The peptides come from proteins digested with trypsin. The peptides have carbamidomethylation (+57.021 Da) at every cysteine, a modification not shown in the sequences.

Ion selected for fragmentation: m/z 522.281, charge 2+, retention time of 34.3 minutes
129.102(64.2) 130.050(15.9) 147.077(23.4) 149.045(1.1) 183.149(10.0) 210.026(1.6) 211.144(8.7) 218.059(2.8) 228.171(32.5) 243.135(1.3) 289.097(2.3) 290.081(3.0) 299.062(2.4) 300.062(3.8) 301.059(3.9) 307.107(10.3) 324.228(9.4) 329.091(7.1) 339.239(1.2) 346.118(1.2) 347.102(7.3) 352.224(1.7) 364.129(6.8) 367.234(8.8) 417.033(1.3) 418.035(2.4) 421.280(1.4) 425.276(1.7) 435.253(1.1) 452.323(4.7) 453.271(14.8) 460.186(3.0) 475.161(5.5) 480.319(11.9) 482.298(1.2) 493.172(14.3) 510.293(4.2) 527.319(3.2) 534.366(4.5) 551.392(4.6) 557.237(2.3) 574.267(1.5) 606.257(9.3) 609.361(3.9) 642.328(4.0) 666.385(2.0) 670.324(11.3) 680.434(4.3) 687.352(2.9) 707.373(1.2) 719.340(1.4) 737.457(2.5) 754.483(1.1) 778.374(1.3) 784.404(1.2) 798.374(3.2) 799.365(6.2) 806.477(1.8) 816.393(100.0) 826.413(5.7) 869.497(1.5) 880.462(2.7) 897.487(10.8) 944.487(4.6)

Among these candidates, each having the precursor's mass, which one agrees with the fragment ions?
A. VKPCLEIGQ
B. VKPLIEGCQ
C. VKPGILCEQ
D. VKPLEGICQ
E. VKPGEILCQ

Choice B, VKPLIEGCQ. The matched b and y ions number 7 for A, 13 for B, 6 for C, 9 for D and 8 for E.

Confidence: 0.99
Peak labels: 816.393 -> y7; 228.171 -> b2; 147.077 -> y1; 130.050 -> y1-NH3; 453.271 -> internal-PLIE; 493.172 -> y4; 670.324 -> internal-PLIEGC; 897.487 -> b8; 307.107 -> y2; 324.228 -> internal-PLI; 606.257 -> y5; 211.144 -> b2-NH3; 347.102 -> y3-NH3; 364.129 -> y3; 799.365 -> y7-NH3; 475.161 -> y4-H2O; 452.323 -> internal-KPLI; 944.487 -> y8; 551.392 -> b5; 534.366 -> b5-NH3; 680.434 -> b6; 510.293 -> internal-PLIEG; 290.081 -> y2-NH3; 460.186 -> internal-IEGC; 218.059 -> internal-GC; 880.462 -> b8-NH3; 737.457 -> b7; 289.097 -> y2-H2O; 869.497 -> a8; 421.280 -> b4-NH3; 719.340 -> y6; 243.135 -> internal-IE; 346.118 -> y3-H2O; 339.239 -> internal-KPL